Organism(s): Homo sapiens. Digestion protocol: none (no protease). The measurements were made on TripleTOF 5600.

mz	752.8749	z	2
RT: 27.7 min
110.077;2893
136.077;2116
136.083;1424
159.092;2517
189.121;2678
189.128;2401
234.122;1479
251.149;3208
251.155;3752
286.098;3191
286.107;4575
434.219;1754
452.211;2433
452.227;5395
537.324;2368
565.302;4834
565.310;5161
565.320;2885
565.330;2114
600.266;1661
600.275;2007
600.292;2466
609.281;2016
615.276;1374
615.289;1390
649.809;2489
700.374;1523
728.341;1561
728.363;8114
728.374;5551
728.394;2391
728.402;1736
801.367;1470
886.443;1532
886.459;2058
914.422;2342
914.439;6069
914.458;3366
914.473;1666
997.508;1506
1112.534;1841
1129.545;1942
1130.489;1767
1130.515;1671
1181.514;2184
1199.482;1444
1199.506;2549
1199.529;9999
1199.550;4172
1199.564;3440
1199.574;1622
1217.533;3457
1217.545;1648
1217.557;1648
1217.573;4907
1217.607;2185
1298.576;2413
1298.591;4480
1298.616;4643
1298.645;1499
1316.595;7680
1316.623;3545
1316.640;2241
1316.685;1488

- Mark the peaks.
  [(189.121, "y2"), (251.149, "b2"), (452.227, "b4"), (565.310, "b5"), (728.374, "b6"), (914.458, "b7"), (1130.515, "b9"), (1217.557, "b10"), (609.281, "b10²⁺"), (1316.623, "b11"), (434.219, "b4-H2O"), (997.508, "b8-H2O"), (1112.534, "b9-H2O"), (1199.550, "b10-H2O"), (600.275, "b10-H2O²⁺"), (1298.616, "b11-H2O"), (649.809, "b11-H2O²⁺"), (700.374, "a6"), (886.459, "a7"), (136.077, "imm. Y"), (159.092, "imm. W")]

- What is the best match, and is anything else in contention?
  1) IHSNIYWTDSVLG [99%]

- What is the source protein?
  Low-density lipoprotein receptor (LDLR, P01130), residues 484 to 496.